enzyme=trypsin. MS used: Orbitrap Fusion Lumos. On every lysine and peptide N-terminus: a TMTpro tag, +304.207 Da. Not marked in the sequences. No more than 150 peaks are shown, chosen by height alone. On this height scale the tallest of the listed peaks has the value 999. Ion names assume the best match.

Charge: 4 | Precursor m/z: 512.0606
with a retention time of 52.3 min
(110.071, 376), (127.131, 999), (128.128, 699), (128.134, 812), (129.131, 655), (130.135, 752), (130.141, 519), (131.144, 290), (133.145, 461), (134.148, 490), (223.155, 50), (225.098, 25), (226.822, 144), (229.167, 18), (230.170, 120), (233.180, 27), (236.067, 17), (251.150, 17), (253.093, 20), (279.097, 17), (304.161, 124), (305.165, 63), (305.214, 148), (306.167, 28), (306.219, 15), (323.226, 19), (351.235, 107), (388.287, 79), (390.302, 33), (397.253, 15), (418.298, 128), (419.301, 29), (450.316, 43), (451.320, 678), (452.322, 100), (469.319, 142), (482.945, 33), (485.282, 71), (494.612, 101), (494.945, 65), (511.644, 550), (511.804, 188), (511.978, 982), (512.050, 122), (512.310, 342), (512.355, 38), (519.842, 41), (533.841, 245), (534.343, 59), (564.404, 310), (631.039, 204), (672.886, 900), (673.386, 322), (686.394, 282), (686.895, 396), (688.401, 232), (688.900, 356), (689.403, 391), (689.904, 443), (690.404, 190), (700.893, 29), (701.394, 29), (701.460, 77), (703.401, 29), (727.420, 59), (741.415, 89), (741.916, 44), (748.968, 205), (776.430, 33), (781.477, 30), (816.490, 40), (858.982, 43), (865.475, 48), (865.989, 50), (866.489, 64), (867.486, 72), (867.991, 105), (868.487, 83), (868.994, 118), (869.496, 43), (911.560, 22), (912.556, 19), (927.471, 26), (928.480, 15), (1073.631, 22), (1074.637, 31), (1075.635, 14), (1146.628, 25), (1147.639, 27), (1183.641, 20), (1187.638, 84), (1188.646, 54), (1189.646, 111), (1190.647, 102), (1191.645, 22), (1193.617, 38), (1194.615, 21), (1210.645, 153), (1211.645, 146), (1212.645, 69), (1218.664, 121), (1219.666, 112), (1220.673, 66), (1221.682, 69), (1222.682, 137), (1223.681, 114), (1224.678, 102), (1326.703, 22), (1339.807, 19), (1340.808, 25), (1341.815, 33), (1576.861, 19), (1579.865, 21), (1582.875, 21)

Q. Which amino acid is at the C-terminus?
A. Lysine [K].

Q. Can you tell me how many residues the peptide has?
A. It has 9 residues.

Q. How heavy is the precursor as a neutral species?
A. Multiplying (m/z − 1.00728) by 4 gives a neutral mass of 2044.213 Da.

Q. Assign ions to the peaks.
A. 451.320 is y(1); 564.404 is y(2); 701.460 is y(3); 351.235 is y(3)^2+; 816.490 is y(4); 418.298 is b(1); 469.319 is b(3)^2+; 533.841 is b(4)^2+; 672.886 is b(6)^2+; 741.415 is b(7)^2+; 494.612 is b(7)^3+; 390.302 is a(1); 110.071 is imm H; 305.214 is whole tag; 127.131 is reporter; 128.128 is reporter; 128.134 is reporter; 129.131 is reporter; 130.135 is reporter; 130.141 is reporter; 131.144 is reporter; 133.145 is reporter; 134.148 is reporter; 306.219 is whole tag M+1; 419.301 is b(1) M+1; 452.322 is y(1) M+1; 494.945 is b(7)^3+ M+1; 534.343 is b(4)^2+ M+1; 673.386 is b(6)^2+ M+1; 741.916 is b(7)^2+ M+1

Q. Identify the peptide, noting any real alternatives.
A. LSKEYDHIK (99%)

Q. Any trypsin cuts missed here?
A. The chain stayed uncut after K3, which makes 1.

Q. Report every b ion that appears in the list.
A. b1, b3, b4, b6 and b7.

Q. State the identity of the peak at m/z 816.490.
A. At m/z 816.490 the ion is y(4), which denotes the last 4 residues (DHIK), charge 1+.

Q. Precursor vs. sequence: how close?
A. Using the theoretical m/z of 512.0607, one obtains an error of -0.3 ppm.